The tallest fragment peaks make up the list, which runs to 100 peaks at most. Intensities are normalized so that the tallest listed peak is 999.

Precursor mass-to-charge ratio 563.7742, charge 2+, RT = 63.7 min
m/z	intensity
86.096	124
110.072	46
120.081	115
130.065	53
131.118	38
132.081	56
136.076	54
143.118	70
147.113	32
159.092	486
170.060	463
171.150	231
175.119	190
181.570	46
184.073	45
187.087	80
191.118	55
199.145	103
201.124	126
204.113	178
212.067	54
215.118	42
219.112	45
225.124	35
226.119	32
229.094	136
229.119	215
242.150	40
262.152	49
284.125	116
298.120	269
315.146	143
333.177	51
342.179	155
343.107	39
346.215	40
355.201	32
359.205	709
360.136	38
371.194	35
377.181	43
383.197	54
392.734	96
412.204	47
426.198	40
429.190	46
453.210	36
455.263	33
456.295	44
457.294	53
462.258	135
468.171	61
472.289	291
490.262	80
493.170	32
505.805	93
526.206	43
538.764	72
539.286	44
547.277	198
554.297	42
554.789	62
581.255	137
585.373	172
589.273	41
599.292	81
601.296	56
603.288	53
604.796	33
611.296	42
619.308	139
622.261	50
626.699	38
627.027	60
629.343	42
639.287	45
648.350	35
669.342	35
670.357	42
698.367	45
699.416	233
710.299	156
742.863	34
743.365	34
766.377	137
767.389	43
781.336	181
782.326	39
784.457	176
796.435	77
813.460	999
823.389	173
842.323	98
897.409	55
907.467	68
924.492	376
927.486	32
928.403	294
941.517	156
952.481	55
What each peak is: 175.119 -> y_1, 468.171 -> y_3, 581.255 -> y_4, 710.299 -> y_5, 781.336 -> y_6, 928.403 -> y_7, 199.145 -> b_2, 346.215 -> b_3, 171.150 -> a_2, 86.096 -> immonium L/I, 120.081 -> immonium F
Proposed peptide: VVFAELAC(+119.00)R
Confidence: 40%
Lower-ranked matches: n/a
Measured neutral mass: 1125.534 Da

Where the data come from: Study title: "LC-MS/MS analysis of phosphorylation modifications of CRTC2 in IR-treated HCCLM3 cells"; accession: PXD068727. The sample originates from Homo sapiens. Recorded for this sample: strain: HCCLM3; material: cells; treatment: ionizing irradiation; extract: CRTC2 pull-down, tryptic digest. The peptides come from proteins digested with trypsin. The measurements used Orbitrap Eclipse as the mass spectrometer and HCD for fragmentation.